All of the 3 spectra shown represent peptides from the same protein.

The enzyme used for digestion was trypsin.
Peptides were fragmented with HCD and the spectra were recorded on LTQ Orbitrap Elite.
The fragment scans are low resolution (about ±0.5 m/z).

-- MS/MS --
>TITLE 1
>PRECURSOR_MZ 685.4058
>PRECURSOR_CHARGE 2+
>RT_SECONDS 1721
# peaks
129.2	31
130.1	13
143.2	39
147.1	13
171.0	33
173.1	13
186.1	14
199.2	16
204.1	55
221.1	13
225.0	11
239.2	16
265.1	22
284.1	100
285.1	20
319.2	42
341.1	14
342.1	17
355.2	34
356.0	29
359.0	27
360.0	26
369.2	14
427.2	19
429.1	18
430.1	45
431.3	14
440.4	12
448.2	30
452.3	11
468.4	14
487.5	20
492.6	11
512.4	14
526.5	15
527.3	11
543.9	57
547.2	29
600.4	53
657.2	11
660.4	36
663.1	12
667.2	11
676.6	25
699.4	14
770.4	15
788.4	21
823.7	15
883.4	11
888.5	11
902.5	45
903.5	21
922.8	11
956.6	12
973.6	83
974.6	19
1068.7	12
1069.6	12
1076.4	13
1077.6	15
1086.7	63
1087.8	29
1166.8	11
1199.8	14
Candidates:
1. GLIIANKIVEDGK: 99%
Ion assignments: 284.1 b3+ | 973.6 y9+ | 1086.7 y10+ | 543.9 y10++ | 204.1 y2+ | 600.4 y11++ | 902.5 y8+ | 319.2 y3+ | 143.2 a2+ | 660.4 y6+ | 171.0 b2+ | 129.2 y1-H2O+ | 448.2 y4+ | 547.2 y5+ | 1087.8 y10+ isotope | 676.6 precursor-H2O++ | 788.4 y7+ | 903.5 y8+ isotope | 487.5 y9++ | 974.6 y9+ isotope | 823.7 b8+ | 770.4 y7-H2O+ | 526.5 b10++ | 1199.8 y11+ | 186.1 y2-H2O+ | 468.4 b5+ | 369.2 a4+ | 147.1 y1+ | 1069.6 y10-NH3+ | 440.4 a5+ | 1166.8 b11+

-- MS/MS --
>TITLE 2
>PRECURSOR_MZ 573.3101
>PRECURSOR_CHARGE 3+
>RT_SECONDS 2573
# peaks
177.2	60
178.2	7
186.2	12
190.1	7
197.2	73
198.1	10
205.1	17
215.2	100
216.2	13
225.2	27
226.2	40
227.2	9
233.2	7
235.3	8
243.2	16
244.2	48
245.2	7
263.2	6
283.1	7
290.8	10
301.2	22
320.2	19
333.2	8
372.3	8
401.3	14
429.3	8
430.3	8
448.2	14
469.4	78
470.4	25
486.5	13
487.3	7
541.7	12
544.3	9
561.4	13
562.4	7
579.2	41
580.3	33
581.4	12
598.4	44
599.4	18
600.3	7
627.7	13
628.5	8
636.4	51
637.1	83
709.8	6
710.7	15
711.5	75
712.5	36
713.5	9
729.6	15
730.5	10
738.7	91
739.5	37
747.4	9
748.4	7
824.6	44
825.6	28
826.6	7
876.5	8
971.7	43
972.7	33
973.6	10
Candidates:
1. EIGFDGQFLIEPKPK: 99%
Ion assignments: 215.2 a2+ | 738.7 y13++ | 469.4 y4+ | 711.5 y6+ | 636.4 y11++ | 244.2 y2+ | 598.4 y5+ | 824.6 y7+ | 971.7 y8+ | 579.2 y10++ | 226.2 y2-H2O+ | 712.5 y6+ isotope | 972.7 y8+ isotope | 825.6 y7+ isotope | 225.2 b2-H2O+ | 470.4 y4+ isotope | 599.4 y5+ isotope | 243.2 b2+ | 486.5 y8++ | 544.3 b5-H2O+ | 747.4 b7+ | 429.3 b4-H2O+ | 372.3 y3+ | 235.3 y4++ | 876.5 b8-H2O+ | 283.1 b3-NH3+ | 709.8 y12++

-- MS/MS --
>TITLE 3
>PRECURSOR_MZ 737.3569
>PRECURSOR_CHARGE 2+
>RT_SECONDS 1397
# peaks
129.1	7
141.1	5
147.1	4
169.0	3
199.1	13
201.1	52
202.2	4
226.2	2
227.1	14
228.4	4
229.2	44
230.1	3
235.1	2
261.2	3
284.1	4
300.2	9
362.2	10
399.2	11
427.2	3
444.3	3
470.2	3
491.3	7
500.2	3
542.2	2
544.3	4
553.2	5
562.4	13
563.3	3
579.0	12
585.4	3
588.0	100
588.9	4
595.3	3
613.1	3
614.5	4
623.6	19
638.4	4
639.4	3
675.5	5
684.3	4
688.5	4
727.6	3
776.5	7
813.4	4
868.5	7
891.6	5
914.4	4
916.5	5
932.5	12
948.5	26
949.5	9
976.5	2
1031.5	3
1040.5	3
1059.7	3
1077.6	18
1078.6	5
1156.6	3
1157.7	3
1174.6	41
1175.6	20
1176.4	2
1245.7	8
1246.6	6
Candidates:
1. DIAPEGDTLAETNK: 99%
Ion assignments: 588.0 y11++ | 201.1 a2+ | 229.2 b2+ | 1174.6 y11+ | 948.5 y9+ | 1175.6 y11+ isotope | 623.6 y12++ | 1077.6 y10+ | 562.4 y5+ | 579.0 y11-H2O++ | 362.2 y3+ | 949.5 y9+ isotope | 300.2 b3+ | 1245.7 y12+ | 776.5 y7+ | 129.1 y1-H2O+ | 491.3 y4+ | 1246.6 y12+ isotope | 1078.6 y10+ isotope | 891.6 y8+ | 675.5 y6+ | 147.1 y1+ | 544.3 y5-H2O+ | 1156.6 y11-H2O+ | 563.3 y5+ isotope | 261.2 y2+

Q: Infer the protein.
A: Xylose isomerase (xylA, B8I1T2, Ruminiclostridium cellulolyticum).

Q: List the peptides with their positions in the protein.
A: DIAPEGDTLAETNK (104-117), EIGFDGQFLIEPKPK (222-236), GLIIANKIVEDGK (366-378).

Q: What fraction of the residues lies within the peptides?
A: A total of 42 of 439 residues (10%).